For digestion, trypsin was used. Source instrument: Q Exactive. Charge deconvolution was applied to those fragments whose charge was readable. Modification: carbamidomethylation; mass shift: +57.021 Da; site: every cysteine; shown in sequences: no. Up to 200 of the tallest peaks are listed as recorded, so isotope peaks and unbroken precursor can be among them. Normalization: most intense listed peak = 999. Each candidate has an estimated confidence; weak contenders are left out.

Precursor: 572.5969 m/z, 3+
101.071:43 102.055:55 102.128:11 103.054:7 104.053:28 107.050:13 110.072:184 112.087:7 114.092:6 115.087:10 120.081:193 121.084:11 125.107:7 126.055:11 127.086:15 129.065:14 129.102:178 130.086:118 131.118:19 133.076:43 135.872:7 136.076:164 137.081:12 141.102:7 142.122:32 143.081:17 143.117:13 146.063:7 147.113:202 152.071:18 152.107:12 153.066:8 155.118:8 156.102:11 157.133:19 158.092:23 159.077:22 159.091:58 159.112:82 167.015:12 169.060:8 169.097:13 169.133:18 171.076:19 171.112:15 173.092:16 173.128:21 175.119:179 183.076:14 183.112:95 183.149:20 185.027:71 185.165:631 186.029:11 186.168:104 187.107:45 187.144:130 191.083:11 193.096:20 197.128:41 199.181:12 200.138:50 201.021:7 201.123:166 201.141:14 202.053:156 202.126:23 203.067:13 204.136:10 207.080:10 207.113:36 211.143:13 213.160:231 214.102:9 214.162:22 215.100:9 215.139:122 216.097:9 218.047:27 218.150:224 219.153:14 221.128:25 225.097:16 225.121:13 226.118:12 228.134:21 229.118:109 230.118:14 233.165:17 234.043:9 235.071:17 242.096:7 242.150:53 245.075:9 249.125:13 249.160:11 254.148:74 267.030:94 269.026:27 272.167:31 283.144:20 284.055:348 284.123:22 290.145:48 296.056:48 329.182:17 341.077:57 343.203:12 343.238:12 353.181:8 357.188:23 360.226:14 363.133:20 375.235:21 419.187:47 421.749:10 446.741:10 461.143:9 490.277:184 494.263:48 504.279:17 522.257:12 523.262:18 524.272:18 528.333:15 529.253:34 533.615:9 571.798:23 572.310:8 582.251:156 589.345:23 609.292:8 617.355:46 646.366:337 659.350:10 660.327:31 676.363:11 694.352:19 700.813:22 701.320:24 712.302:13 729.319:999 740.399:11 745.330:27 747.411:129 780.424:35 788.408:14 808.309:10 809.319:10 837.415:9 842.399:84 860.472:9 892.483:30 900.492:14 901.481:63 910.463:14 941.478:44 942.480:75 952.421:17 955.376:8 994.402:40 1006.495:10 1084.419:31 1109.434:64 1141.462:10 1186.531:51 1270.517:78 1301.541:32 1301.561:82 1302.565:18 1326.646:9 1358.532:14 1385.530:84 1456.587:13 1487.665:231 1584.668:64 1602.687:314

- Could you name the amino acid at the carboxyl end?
  It is lysine (K).

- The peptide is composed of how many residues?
  14 amino acid residues.

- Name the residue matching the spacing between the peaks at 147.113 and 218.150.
  The distance between the peaks is 71.037, which fits the residue mass of alanine (A), 71.037.

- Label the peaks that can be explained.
  imm. E (102.055), imm. R-17 (112.087), imm. F (120.081), imm. F iso1 (121.084), y1-18 (129.102), y1-17 (130.086), imm. Y (136.076), imm. Y iso1 (137.081), y1 (147.113), y2-18 (200.138), a2 (201.123), y2-18 iso1 (201.141), a2 iso1 (202.126), y2 (218.150), y2 iso1 (219.153), b2 (229.118), y3-18 (329.182), y4 (494.263), y8^2 (529.253), y5 (609.292), y11^2 (700.813), y11^2 iso1 (701.320), y9 (1186.531), y10 (1301.561), y10 iso1 (1302.565), y12 (1487.665), y13-18 (1584.668), y13 (1602.687)

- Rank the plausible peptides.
  - IDSVDEERYDFEAK	99%

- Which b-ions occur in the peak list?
  b2.

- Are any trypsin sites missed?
  Total missed: 1 (after R8).

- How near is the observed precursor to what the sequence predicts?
  From the calculated m/z, 572.5968, an error of +0.2 ppm follows.

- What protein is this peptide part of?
  Troponin I, skeletal, slow c isoform X1 (tnni1c, A0AC58HUK7), residues 131 to 144.